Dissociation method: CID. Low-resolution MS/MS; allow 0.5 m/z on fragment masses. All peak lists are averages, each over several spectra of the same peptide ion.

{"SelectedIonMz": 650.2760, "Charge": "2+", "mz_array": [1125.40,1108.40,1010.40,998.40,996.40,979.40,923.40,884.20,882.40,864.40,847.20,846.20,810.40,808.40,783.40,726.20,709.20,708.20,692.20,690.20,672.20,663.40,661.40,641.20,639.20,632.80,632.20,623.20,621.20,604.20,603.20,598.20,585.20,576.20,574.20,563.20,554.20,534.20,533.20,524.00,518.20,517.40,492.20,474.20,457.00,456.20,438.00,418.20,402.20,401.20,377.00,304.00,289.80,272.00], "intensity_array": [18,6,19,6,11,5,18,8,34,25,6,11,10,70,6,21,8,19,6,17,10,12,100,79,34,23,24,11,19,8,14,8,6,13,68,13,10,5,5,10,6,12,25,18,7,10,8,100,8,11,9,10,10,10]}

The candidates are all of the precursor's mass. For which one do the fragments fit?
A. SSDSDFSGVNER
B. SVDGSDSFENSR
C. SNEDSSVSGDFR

A - SSDSDFSGVNER. Matches among the b and y ions: 18 for A, 2 for B and 2 for C.

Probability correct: 0.99
Annotation: 272.00 -> b3-H2O | 304.00 -> y2 | 377.00 -> b4 | 401.20 -> y3-NH3 | 418.20 -> y3 | 474.20 -> b5-H2O | 492.20 -> b5 | 517.40 -> y4 | 563.20 -> y10^2+ | 574.20 -> y5 | 621.20 -> b6-H2O | 639.20 -> b6 | 641.20 -> precursor-H2O^2+ | 661.40 -> y6 | 708.20 -> b7-H2O | 709.20 -> b7-H2O iso1 | 726.20 -> b7 | 783.40 -> b8 | 808.40 -> y7 | 864.40 -> b9-H2O | 882.40 -> b9 | 923.40 -> y8 | 979.40 -> b10-NH3 | 996.40 -> b10 | 1010.40 -> y9 | 1125.40 -> b11 or y10